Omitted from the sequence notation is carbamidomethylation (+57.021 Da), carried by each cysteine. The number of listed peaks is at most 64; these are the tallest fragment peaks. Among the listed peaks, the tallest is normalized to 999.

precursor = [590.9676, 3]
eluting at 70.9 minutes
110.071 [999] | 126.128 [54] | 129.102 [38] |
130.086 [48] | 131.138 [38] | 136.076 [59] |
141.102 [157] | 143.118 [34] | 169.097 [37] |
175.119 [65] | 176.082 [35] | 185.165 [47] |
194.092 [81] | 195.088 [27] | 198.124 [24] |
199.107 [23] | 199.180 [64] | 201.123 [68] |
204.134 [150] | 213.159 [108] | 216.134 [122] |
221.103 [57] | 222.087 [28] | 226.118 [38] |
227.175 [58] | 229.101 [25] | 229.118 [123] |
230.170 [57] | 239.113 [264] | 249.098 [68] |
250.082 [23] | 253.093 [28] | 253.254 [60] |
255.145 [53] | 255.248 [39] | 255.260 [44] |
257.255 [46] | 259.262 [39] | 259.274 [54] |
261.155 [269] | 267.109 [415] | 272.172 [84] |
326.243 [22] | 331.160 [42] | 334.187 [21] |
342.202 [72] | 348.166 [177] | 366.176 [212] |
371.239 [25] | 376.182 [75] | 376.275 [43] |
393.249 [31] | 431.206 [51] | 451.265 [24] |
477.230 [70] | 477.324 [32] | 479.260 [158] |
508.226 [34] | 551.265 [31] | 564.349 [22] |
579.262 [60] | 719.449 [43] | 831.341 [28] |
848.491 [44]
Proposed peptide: HGAQNAHDLLVVDEPR
Assignment confidence: 90%
Close rivals: none
Modified residues: none; Formula: C75H119N25O25; Monoisotopic mass: 1769.8809 Da; Error: +0.0 ppm; Backbone bonds with an ion: 6 of 15; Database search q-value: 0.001; Source protein: VWFA domain-containing protein (MGAL_10B045153, A0A8B6F364); Position in protein: 769-784; Organism: Mytilus galloprovincialis; Precursor neutral mass: 1769.881 Da; Order not shown by the fragments: H1-G2, A3-N5, H7-D8, L9-E14
Fragment ions: 110.071 is immonium H; 175.119 is y1+; 195.088 is b2+; 255.145 is y2-NH3+; 272.172 is y2+; 326.243 is int LLV; 342.202 is int DLL; 366.176 is int HDL; 479.260 is int HDLL; 508.226 is b5+; 551.265 is a6+; 579.262 is b6+; 831.341 is b8+

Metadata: Sampled organism(s): Mytilus galloprovincialis. Proteins were cut into peptides with trypsin. Recorded on LTQ Orbitrap Elite.